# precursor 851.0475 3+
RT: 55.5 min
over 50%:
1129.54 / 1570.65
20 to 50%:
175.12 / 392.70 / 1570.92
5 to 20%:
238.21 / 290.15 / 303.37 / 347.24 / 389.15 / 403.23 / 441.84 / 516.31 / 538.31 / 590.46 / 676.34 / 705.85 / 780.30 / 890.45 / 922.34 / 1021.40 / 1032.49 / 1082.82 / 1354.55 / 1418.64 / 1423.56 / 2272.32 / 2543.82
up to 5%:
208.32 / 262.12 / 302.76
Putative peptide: TC[Carbamidomethyl]SGQC[Carbamidomethyl]LDVLSSNPNNQC[Carbamidomethyl]ILDR - 90%
Modifications: carbamidomethylation on C2, carbamidomethylation on C6 and carbamidomethylation on C18
Chemical formula: C100H167N33O39S3
Precursor mass error: -2.1 ppm
Bond coverage: 9 of 21
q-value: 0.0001
Protein's organism: Schistosoma mansoni
Peak assignments: 175.12 = y1+, 290.15 = y2+, 389.15 = internal C[Carbamidomethyl]LD, 403.23 = y3+, 516.31 = y4+, 676.34 = y5+, 922.34 = b8+, 1021.40 = b9+, 1032.49 = y8+, 1129.54 = y9+

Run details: The sample was prepared from Schistosoma mansoni. Conditions of this sample: material: esophageal fragment of adult worm; time: adult, 45 days after mouse infection. Proteins were digested with trypsin. Source instrument: Q Exactive HF.